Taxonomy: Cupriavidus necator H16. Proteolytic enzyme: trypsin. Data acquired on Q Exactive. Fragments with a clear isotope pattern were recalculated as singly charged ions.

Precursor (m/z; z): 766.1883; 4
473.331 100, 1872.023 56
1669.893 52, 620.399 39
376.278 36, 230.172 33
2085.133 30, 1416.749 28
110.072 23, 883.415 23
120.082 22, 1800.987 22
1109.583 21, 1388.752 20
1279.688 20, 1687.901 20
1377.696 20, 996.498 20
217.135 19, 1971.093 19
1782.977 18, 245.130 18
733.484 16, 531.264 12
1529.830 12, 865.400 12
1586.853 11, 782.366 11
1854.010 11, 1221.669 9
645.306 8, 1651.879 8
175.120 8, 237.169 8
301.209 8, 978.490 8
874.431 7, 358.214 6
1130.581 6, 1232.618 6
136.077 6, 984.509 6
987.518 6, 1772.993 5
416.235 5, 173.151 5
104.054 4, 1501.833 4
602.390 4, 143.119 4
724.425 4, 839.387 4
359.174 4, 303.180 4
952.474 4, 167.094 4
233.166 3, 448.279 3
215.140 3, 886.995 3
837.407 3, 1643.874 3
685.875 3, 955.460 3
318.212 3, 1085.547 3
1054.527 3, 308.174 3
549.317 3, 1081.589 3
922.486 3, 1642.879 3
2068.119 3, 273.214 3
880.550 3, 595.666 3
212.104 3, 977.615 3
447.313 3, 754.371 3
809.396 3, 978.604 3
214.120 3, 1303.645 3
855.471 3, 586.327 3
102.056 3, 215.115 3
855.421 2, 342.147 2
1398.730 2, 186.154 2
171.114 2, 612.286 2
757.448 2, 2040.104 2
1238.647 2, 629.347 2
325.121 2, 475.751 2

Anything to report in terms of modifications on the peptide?
Affirmative: a TMT 6/10/11-plex tag on the N-terminus and a TMT 6/10/11-plex tag on K24.

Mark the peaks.
- 110.072: immonium H
- 120.082: immonium F
- 143.119: internal-LG-CO
- 171.114: internal-LG
- 212.104: internal-NP
- 214.120: internal-VN
- 215.140: internal-TL
- 217.135: internal-PF-CO
- 230.172: cleaved tag
- 237.169: y2++
- 245.130: internal-PF
- 273.214: a1
- 301.209: b1
- 308.174: internal-LGH
- 358.214: internal-PFI
- 359.174: internal-NPF
- 376.278: y1
- 416.235: b2
- 473.331: y2
- 531.264: b3
- 602.390: y3-H2O
- 620.399: y3
- 645.306: b4
- 733.484: y4
- 754.371: a5
- 782.366: b5
- 855.421: a6
- 865.400: b6-H2O
- 880.550: y5
- 883.415: b6
- 978.490: b7-H2O
- 996.498: b7
- 1081.589: a8
- 1109.583: b8
- 1221.669: b21++
- 1279.688: b10
- 1388.752: a11
- 1398.730: b11-H2O
- 1416.749: b11
- 1501.833: a12
- 1529.830: b12
- 1586.853: b13
- 1669.893: b14-H2O
- 1687.901: b14
- 1772.993: a15
- 1782.977: b15-H2O
- 1800.987: b15
- 1854.010: b16-H2O
- 1872.023: b16
- 1971.093: b17
- 2068.119: b18-NH3
- 2085.133: b18

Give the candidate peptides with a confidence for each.
(+229.16)-ADDNHTLILGHIGTLAVNPFIFPK(+229.16), probability 99%

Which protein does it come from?
Probable extra-cytoplasmic solute receptor (H16_B0512, Q0K3W5), residues 89 to 112.

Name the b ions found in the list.
b1, b2, b3, b4, b5, b6, b7, b8, b10, b11, b12, b13, b14, b15, b16, b17, b18 and b21.

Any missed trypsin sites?
No.

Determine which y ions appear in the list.
y1, y2, y3, y4 and y5.